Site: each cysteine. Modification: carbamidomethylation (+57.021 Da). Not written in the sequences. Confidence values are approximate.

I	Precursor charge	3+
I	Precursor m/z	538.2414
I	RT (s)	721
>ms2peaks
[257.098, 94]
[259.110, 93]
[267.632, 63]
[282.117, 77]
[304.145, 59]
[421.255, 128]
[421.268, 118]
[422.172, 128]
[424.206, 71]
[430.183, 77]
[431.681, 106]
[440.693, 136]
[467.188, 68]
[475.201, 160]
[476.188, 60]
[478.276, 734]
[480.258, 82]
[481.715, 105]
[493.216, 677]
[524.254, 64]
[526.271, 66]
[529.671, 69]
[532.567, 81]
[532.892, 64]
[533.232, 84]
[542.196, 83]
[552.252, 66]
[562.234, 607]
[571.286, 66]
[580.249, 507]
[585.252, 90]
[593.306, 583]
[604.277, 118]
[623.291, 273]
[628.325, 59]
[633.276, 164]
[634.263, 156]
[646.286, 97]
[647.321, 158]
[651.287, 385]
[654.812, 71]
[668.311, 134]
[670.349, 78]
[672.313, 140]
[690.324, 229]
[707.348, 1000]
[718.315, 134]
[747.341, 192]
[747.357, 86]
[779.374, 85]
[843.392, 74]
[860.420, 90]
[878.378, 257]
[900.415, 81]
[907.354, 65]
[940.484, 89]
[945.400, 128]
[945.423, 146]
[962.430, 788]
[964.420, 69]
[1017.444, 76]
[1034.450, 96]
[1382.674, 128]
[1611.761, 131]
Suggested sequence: HSGPNSADS(-h2o)ANDGFVR (fair); HSGPNSAD(-h2o)SANDGFVR (speculative)
Positional isomers that this scan does not fully resolve.
Protein: Heterogeneous nuclear ribonucleoprotein F (Hnrnpf, Q9Z2X1) | Protein positions: 99-114 | Precursor neutral mass: 1611.702 Da
Fragment annotation (top candidate):
282.117 → b3
421.255 → y3
424.206 → y8++
475.201 → b5-H2O
476.188 → b5-NH3
478.276 → y4
481.715 → y9++
493.216 → b5
532.567 → p-NH3+++
552.252 → a6
562.234 → b6-H2O
580.249 → b6
593.306 → y5
623.291 → a7
633.276 → b7-H2O
634.263 → b7-NH3
651.287 → b7
690.324 → y6-NH3
707.348 → y6
945.400 → y9-NH3
962.430 → y9

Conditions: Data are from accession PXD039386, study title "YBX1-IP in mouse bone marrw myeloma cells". The sample was sourced from Mus musculus. Experimental condition: material: bone marrow myeloma cells; treatment: immunoprecipitation with anti-YBX1 antibody; extract: YBX1 immunoprecipitate, in-gel trypsin digest. Proteolytic enzyme: trypsin. The spectra come from Q Exactive HF, and fragmentation was by CID.